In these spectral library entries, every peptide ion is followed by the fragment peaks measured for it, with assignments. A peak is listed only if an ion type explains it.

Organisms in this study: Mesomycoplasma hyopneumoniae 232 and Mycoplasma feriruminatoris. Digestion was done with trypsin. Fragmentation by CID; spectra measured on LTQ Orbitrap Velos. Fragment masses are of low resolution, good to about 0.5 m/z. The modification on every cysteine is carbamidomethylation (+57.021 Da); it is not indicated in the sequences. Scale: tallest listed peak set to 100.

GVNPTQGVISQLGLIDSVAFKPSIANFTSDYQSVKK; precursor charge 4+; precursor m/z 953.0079
x 376.87 i 4 assignment y6(2+)
x 580.31 i 4 assignment b6-NH3
x 597.32 i 5 assignment b6
x 752.49 i 5 assignment y6
x 753.45 i 6 assignment b8
x 843.11 i 14 assignment y15(2+)
x 872.66 i 13 assignment y24(3+)
x 881.38 i 22 assignment b18-H2O(2+) or b18-NH3(2+)
x 910.20 i 25 assignment y25(3+)
x 982.18 i 39 assignment y27(3+)
x 1015.96 i 18 assignment y18(2+)
x 1020.04 i 66 assignment y28(3+)
x 1052.94 i 12 assignment y29(3+)
x 1055.53 i 7 assignment y9
x 1071.96 i 85 assignment y30(3+)
x 1108.91 i 18 assignment y20(2+) or y31-NH3(3+)
x 1148.31 i 10 assignment y32(3+)
x 1166.87 i 30 assignment y21(2+)
x 1180.78 i 100 assignment y33(3+)
x 1223.44 i 17 assignment y22(2+)
x 1308.50 i 27 assignment y24(2+)
x 1365.04 i 12 assignment y25(2+)
Confidence: 99%

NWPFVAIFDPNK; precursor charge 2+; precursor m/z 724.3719
x 273.05 i 18 assignment a2
x 283.03 i 7 assignment b2-H2O
x 301.05 i 14 assignment b2
x 358.12 i 8 assignment y3
x 473.21 i 9 assignment y4
x 474.28 i 2 assignment y4 isotope
x 528.16 i 3 assignment b4-NH3
x 574.44 i 36 assignment y10(2+)
x 620.20 i 13 assignment y5
x 621.27 i 6 assignment y5 isotope
x 627.37 i 3 assignment b5-NH3
x 644.28 i 5 assignment b5
x 667.48 i 8 assignment y11(2+)
x 733.38 i 6 assignment y6
x 734.35 i 3 assignment y6 isotope
x 804.44 i 20 assignment y7
x 805.40 i 7 assignment y7 isotope
x 828.40 i 6 assignment b7
x 903.43 i 7 assignment y8
x 904.48 i 3 assignment y8 isotope
x 975.50 i 5 assignment b8
x 976.54 i 2 assignment b8 isotope
x 1050.61 i 4 assignment y9
x 1090.57 i 3 assignment b9
x 1147.59 i 100 assignment y10
x 1148.62 i 67 assignment y10 isotope
Confidence: 99%

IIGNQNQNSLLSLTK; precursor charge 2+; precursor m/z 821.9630
x 361.18 i 15 assignment y3
x 448.21 i 72 assignment y4
x 449.23 i 9 assignment y4 isotope
x 526.29 i 10 assignment b5
x 561.31 i 41 assignment y5
x 562.26 i 10 assignment y5 isotope
x 623.35 i 22 assignment b6-NH3
x 674.47 i 24 assignment y6
x 680.47 i 11 assignment y12(2+)
x 708.96 i 43 assignment y13(2+)
x 751.41 i 13 assignment b7-NH3
x 761.54 i 46 assignment y7
x 762.46 i 13 assignment y7 isotope
x 765.43 i 59 assignment y14(2+)
x 875.48 i 65 assignment y8
x 876.49 i 23 assignment y8 isotope
x 882.33 i 8 assignment b8
x 952.50 i 12 assignment b9-NH3
x 953.64 i 8 assignment b9-NH3 isotope
x 1003.58 i 44 assignment y9
x 1004.63 i 14 assignment y9 isotope
x 1082.43 i 9 assignment b10
x 1100.62 i 17 assignment y10-NH3
x 1117.62 i 100 assignment y10
x 1118.58 i 27 assignment y10 isotope
x 1178.71 i 10 assignment b11-NH3
x 1195.67 i 13 assignment b11
x 1228.69 i 10 assignment y11-NH3
x 1245.70 i 15 assignment y11
x 1246.79 i 11 assignment y11 isotope
x 1399.76 i 15 assignment y13-NH3
x 1416.76 i 50 assignment y13
x 1417.80 i 26 assignment y13 isotope
Confidence: 99%

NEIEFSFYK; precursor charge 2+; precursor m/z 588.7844
x 216.07 i 10 assignment a2
x 226.07 i 17 assignment b2-H2O
x 244.07 i 27 assignment b2
x 310.20 i 5 assignment y2
x 339.22 i 11 assignment b3-H2O
x 357.18 i 37 assignment b3
x 358.15 i 4 assignment b3 isotope
x 440.27 i 3 assignment y3-NH3
x 457.30 i 9 assignment y3
x 467.35 i 5 assignment y7(2+)
x 468.28 i 14 assignment b4-H2O
x 486.25 i 8 assignment b4
x 544.29 i 21 assignment y4
x 545.41 i 5 assignment y4 isotope
x 633.44 i 2 assignment b5
x 691.38 i 39 assignment y5
x 692.34 i 12 assignment y5 isotope
x 720.47 i 8 assignment b6
x 721.51 i 4 assignment b6 isotope
x 802.35 i 4 assignment y6-H2O
x 820.41 i 93 assignment y6
x 821.41 i 28 assignment y6 isotope
x 849.50 i 5 assignment b7-H2O
x 933.50 i 100 assignment y7
x 934.52 i 48 assignment y7 isotope
x 1030.53 i 4 assignment b8
x 1062.58 i 3 assignment y8
Confidence: 99%

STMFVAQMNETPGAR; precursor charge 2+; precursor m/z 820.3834
x 400.24 i 100 assignment y4
x 401.29 i 17 assignment y4 isotope
x 467.28 i 8 assignment b4
x 501.32 i 47 assignment y5
x 502.25 i 17 assignment y5 isotope
x 548.30 i 14 assignment b5-H2O
x 566.30 i 15 assignment b5
x 619.39 i 11 assignment b6-H2O
x 630.34 i 35 assignment y6
x 637.28 i 10 assignment b6
x 726.49 i 15 assignment y13(2+) or y7-H2O
x 727.37 i 69 assignment y7-NH3
x 728.42 i 22 assignment y7-NH3 isotope
x 744.51 i 51 assignment y7
x 745.50 i 26 assignment y7 isotope
x 875.46 i 58 assignment y8
x 876.50 i 16 assignment y8 isotope
x 878.42 i 11 assignment b8-H2O
x 879.46 i 11 assignment b8-NH3
x 896.49 i 27 assignment b8
x 897.51 i 15 assignment b8 isotope
x 1003.57 i 49 assignment y9
x 1004.61 i 22 assignment y9 isotope
x 1074.54 i 64 assignment y10
x 1075.56 i 37 assignment y10 isotope
x 1122.57 i 8 assignment b10-NH3
x 1139.59 i 32 assignment b10
x 1140.60 i 22 assignment b10 isotope
x 1173.66 i 15 assignment y11
x 1174.62 i 8 assignment y11 isotope
x 1222.62 i 11 assignment b11-H2O
x 1223.54 i 17 assignment b11-NH3
x 1224.62 i 10 assignment b11-NH3 isotope
x 1240.70 i 41 assignment b11
x 1241.62 i 24 assignment b11 isotope
Confidence: 99%